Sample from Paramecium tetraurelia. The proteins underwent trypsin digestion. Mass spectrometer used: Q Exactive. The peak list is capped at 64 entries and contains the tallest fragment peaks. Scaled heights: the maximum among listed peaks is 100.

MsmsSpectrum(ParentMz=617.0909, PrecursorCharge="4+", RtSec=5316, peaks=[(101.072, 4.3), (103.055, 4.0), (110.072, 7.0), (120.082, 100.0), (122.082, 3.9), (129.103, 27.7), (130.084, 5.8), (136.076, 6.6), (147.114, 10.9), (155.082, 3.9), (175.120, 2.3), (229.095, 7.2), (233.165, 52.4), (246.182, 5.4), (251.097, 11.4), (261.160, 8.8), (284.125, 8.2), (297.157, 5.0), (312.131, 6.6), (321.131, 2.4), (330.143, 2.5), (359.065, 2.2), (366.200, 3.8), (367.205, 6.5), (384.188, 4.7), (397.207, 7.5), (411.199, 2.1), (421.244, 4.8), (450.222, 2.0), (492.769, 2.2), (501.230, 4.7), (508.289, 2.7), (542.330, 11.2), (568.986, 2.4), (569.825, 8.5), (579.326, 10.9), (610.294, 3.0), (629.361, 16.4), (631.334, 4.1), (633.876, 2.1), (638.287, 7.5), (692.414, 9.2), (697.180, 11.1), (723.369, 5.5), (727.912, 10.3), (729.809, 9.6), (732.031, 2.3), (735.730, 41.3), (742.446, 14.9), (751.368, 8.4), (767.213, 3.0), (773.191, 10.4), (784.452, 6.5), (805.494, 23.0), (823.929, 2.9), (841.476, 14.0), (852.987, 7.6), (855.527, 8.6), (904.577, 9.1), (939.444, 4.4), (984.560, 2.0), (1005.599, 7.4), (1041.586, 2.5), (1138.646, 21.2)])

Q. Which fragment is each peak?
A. {"147.114": "y1 +K", "246.182": "y2 +V", "542.330": "y5 +PAQ", "629.361": "y6 +S", "742.446": "y7 +I", "855.527": "y8 +I", "984.560": "y9 +E", "1041.586": "y10 +G", "1138.646": "y11 +P", "569.825": "y11^2", "633.876": "y12^2 +K", "727.912": "y14^2 +ST", "784.452": "y15^2 +I", "852.987": "y16^2 +H", "568.986": "y16^3", "735.730": "y21^3", "261.160": "b2 +FL", "129.103": "y1-H2O", "130.084": "y1-NH3", "233.165": "a2", "155.082": "int(PG)", "284.125": "int(PGE)", "297.157": "int(PAQ)", "384.188": "int(SPAQ)", "397.207": "int(PGEI)", "101.072": "imm. Q", "110.072": "imm. H", "120.082": "imm. F"}

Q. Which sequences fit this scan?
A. FLDGTNLHISTKPGEIISPAQVK, probability 99%
Looks chimeric with: NNTVILAGYLR, charge 2, m/z 617.35; its peaks: y1 175.120, b2 229.095, b3 330.143, y4 508.289, y5 579.326, y7 805.494